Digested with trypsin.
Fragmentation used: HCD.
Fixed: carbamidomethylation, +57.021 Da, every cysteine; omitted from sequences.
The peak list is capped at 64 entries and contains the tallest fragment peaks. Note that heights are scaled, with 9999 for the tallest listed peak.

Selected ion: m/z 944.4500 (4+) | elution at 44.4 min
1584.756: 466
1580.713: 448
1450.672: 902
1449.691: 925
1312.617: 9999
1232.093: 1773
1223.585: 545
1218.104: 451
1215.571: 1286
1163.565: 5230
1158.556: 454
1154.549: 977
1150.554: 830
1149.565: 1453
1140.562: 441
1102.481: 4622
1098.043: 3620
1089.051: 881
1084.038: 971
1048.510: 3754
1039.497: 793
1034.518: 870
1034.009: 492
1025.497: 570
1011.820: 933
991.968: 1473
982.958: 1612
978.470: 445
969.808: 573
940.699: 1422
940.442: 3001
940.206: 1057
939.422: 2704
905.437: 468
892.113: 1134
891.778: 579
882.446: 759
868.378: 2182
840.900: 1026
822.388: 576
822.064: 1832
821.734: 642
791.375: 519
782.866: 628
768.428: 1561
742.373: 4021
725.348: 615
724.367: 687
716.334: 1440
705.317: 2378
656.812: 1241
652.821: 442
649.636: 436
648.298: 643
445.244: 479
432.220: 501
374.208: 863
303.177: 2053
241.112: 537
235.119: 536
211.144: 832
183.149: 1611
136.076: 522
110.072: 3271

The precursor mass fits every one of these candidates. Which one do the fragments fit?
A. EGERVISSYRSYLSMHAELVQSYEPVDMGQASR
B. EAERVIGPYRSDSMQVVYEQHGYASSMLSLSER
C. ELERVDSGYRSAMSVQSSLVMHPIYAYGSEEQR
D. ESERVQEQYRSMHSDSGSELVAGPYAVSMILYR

C

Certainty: secure, 99%
Assignments: 110.07 -> immonium H, 136.08 -> immonium Y, 183.15 -> internal-PI-CO, 211.14 -> internal-PI, 235.12 -> internal-HP, 303.18 -> y2, 374.21 -> internal-PIY, 432.22 -> y3, 445.24 -> internal-PIYA, 648.30 -> y5, 656.81 -> y11²⁺, 705.32 -> y6, 716.33 -> y12-H2O²⁺, 724.37 -> b6-H2O, 725.35 -> y12²⁺, 742.37 -> b6, 782.87 -> b14-NH3²⁺, 791.38 -> b14²⁺, 821.73 -> b22³⁺, 822.06 -> b22³⁺ isotope, 840.90 -> b15²⁺, 868.38 -> y7, 891.78 -> b24³⁺, 892.11 -> b24³⁺ isotope, 939.42 -> y8, 940.21 -> precursor-NH3⁴⁺, 940.44 -> y16²⁺, 969.81 -> b26³⁺, 982.96 -> b18-H2O²⁺, 991.97 -> b18²⁺, 1011.82 -> y27³⁺, 1039.50 -> b19-H2O²⁺, 1048.51 -> b19²⁺, 1089.05 -> b20-H2O²⁺, 1098.04 -> b20²⁺, 1102.48 -> y9, 1154.55 -> b21-H2O²⁺, 1163.57 -> b21²⁺, 1215.57 -> y10, 1223.59 -> b22-NH3²⁺, 1232.09 -> b22²⁺, 1312.62 -> y11, 1449.69 -> y12, 1580.71 -> y13